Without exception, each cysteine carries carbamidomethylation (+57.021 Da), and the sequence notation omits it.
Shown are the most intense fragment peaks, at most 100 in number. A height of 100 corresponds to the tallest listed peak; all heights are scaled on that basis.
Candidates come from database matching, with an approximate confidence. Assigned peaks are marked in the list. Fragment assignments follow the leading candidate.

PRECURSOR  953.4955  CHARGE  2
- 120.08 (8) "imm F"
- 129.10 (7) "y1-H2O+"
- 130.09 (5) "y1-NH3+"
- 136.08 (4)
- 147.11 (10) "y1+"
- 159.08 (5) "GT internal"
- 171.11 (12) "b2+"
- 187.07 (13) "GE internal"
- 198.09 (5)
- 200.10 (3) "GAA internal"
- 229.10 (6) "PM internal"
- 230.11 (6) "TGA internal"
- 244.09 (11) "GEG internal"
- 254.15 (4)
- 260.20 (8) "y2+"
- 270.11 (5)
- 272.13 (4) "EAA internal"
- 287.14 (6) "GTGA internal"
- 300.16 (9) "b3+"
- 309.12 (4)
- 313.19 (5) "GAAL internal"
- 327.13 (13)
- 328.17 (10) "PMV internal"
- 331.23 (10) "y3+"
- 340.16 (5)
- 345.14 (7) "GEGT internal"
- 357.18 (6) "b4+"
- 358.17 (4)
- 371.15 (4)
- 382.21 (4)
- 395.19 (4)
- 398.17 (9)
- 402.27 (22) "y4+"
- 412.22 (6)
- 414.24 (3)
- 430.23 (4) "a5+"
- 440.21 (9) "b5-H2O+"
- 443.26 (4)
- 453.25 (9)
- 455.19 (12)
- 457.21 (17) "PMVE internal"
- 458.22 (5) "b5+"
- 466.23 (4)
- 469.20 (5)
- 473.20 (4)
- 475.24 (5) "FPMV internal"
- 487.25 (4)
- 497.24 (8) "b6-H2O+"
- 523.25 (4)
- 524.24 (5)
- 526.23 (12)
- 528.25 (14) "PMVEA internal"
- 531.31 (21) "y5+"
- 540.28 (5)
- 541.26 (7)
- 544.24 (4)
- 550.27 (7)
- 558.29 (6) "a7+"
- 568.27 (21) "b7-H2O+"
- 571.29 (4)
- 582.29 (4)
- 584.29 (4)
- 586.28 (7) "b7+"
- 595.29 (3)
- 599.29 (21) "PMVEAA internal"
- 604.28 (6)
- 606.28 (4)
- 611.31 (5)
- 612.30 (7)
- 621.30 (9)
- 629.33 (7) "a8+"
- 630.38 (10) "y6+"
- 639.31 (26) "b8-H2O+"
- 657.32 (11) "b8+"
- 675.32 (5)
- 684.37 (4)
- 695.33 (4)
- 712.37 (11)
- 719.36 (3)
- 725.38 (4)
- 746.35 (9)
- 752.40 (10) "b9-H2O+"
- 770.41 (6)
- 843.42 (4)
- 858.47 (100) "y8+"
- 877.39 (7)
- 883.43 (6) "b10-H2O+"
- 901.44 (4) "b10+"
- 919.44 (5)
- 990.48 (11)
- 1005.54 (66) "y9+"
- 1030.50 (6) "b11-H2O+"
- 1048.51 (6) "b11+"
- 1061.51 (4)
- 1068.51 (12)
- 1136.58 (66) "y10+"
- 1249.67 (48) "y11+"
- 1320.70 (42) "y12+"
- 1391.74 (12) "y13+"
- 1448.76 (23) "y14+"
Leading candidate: LGEGTGAALMFPMVEAALK
Reliability: almost certain
Modified residues: none | Chemical formula: C85H140N20O25S2 | Calculated monoisotopic mass: 1904.9740 Da | Mass error: +1.3 ppm | Share of listed intensity explained: 72% | Cleavages seen: 16 of 18 | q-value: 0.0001 | Protein match: Nicotinate-nucleotide--dimethylbenzimidazole phosphoribosyltransferase (cobT, A0A857DIK5) | Location: 336-354 | Organism: Dehalobacter restrictus | Observed mass: 1904.976 Da

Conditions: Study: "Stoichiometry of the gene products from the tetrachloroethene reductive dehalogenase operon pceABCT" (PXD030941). Biological source: Dehalobacter restrictus. Enzyme used for proteolysis: trypsin. Acquired on Orbitrap Exploris 480 with HCD.